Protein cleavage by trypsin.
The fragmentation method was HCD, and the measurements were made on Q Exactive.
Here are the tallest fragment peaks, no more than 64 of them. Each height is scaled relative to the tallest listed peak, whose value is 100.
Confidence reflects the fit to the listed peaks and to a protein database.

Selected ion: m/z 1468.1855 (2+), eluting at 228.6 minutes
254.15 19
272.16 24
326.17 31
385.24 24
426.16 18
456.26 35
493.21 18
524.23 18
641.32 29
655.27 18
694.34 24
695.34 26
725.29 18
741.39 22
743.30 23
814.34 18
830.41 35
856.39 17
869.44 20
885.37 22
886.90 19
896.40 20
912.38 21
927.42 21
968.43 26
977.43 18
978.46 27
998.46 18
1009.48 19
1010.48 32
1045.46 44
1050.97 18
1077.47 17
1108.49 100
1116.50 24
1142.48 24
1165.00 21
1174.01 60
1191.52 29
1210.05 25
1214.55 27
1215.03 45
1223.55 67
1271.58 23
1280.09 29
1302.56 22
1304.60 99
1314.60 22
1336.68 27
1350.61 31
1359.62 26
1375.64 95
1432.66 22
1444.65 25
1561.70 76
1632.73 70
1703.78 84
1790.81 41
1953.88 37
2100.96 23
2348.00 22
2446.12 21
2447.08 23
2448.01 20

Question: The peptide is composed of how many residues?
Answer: It contains 28 residues.

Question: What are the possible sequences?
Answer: KMPVTTGDC(cam)SNIAGEAASYFDMVISAIS
Assignment confidence: 99%
Next best: nothing close

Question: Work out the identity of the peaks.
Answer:
272.16: y3-H2O+
385.24: int(ISAI)
426.16: int(YFD)
456.26: b4+
493.21: int(FDMV)
830.41: b8+
886.90: b18-H2O++
968.43: b19-H2O++
977.43: b19++
1050.97: b20++
1077.47: b10+
1108.49: b21++
1165.00: b22-H2O++
1174.01: b22++
1191.52: b11+
1214.55: b23-H2O++
1215.03: b23-NH3++
1223.55: b23++
1271.58: b24-NH3++
1280.09: b24++
1304.60: b12+
1314.60: b25-H2O++
1350.61: b26-NH3++
1375.64: b13+
1432.66: b14+
1561.70: b15+
1632.73: b16+
1703.78: b17+
1790.81: b18+
1953.88: b19+
2100.96: b20+

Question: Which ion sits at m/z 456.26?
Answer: m/z 456.26: b4+, the first 4 residues (KMPV), charge 1+.

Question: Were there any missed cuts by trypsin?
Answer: After K1; 1 in total.

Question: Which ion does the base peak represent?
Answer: m/z 1108.49: b21++, the first 21 residues (KMPVTTGDCSNIAGEAASYFD), charge 2+.